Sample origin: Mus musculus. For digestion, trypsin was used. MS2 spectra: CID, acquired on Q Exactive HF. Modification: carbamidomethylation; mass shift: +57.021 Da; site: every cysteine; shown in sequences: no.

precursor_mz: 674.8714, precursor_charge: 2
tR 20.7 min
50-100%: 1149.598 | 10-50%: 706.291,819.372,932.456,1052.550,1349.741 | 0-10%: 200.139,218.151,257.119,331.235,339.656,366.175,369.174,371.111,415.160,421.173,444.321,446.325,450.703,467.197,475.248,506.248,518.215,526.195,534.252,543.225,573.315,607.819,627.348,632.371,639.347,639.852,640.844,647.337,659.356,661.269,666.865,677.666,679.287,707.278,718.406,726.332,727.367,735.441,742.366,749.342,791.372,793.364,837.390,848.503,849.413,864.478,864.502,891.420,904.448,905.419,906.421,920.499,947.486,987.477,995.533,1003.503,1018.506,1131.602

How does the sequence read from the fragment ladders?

The neutral mass calculated from the precursor m/z 674.8714 and charge 2+ is 1347.728 Da.

y fragments, read from the C-terminus, starting with one water and one proton (19.018):
y2 218.151: +199.133 = a mass that would fit A + K
y3 331.235: +113.084 = L/I
y4 444.321: +113.086 = L/I
y6 735.441: +291.120 = a mass that would fit Q + Y
y7 864.478: +129.037 = E
y8 995.533: +131.055 = M
y9 1052.550: +57.017 = G
y10 1149.598: +97.048 = P
What remains between the final y ion and the whole peptide (MH+)? 199.14 = a mass that would fit A + K

Start at 1.007 (a proton) and follow the b series from the N-terminus:
b2 200.139: +199.132 = a mass that would fit A + K
b ion 742.366: +542.227 = a stretch that the mass alone does not identify
b ion 905.419: +163.053 = Y
b ion 1018.506: +113.087 = L/I
b ion 1131.602: +113.096 = L/I
Delta mass, final b ion to full peptide (MH+ minus water): 199.12 = a mass that would fit A + K

Between the cleavages of b 742.366 and y 735.441, by the precursor mass: 128.06 = Q

These steps get as far as (199.132 Da)PGMEQYLL(199.133 Da), leaving the gaps open. L is written for L/I.

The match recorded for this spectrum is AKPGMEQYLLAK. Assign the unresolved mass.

199.132 Da is AK, whose residues add up to 199.132.
199.133 Da is AK, whose residues add up to 199.132.
Total: 1347.722 Da calculated, 1347.728 Da from the precursor.

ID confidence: 99%
Ions assigned: 200.139 (b2); 218.151 (y2); 331.235 (y3); 421.173 (internal EQY); 444.321 (y4); 543.225 (internal PGMEQ); 639.347 (y11^2); 639.852 (y11^2 M+1); 706.291 (internal PGMEQY); 718.406 (y6-NH3); 735.441 (y6); 742.366 (b7); 864.478 (y7); 905.419 (b8); 995.533 (y8); 1018.506 (b9); 1052.550 (y9); 1131.602 (b10); 1149.598 (y10)